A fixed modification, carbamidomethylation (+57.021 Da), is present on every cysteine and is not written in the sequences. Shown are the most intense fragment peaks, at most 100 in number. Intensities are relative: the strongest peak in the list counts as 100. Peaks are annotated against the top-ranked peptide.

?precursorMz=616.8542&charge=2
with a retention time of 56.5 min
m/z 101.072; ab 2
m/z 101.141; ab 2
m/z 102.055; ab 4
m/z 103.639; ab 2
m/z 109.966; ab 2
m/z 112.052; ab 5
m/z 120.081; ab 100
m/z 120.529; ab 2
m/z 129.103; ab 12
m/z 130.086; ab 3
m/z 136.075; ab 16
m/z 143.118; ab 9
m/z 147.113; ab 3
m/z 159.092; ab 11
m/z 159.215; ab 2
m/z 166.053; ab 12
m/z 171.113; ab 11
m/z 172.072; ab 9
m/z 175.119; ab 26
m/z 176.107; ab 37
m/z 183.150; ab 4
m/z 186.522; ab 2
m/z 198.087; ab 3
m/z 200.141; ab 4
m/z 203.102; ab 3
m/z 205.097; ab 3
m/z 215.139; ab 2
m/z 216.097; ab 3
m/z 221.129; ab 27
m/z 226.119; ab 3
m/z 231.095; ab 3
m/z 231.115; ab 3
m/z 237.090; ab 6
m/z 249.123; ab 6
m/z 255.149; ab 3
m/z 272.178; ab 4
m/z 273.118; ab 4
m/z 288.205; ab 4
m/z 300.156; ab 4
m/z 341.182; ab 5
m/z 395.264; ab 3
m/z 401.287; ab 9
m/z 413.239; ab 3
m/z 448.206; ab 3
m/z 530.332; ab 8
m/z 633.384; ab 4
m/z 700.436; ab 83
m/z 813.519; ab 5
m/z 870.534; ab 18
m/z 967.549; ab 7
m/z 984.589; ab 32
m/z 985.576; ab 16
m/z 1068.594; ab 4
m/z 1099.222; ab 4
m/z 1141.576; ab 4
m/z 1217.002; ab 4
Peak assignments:
102.06: imm E
120.08: imm F
143.12: internal GI-CO
171.11: internal GI
172.07: internal NG
175.12: y1
198.09: internal TN-H2O
216.10: internal TN
221.13: a2
231.12: b2-H2O
249.12: b2
273.12: internal TNG
288.21: y2
300.16: internal GLE
401.29: y3
413.24: internal IGLE
530.33: y4
700.44: y6
813.52: y7
870.53: y8
967.55: y9-NH3
984.59: y9
1068.59: y10-NH3
Sequence: FTNGIGLELLR [very strong]
Theoretical neutral mass: 1231.6925 Da
Mass error: +1.1 ppm
Share of listed intensity explained: 67%
Bonds covered: 8 of 10
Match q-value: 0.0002
Protein: ABC transporter ATP-binding protein/permease (TPE_2805, S5ZRE3)
Observed mass: 1231.694 Da

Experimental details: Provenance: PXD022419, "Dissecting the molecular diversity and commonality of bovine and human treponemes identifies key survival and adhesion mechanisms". Experimental condition: organism: Treponema pedis; material: cell pellet. The proteins were cleaved with trypsin. The data come from Q Exactive.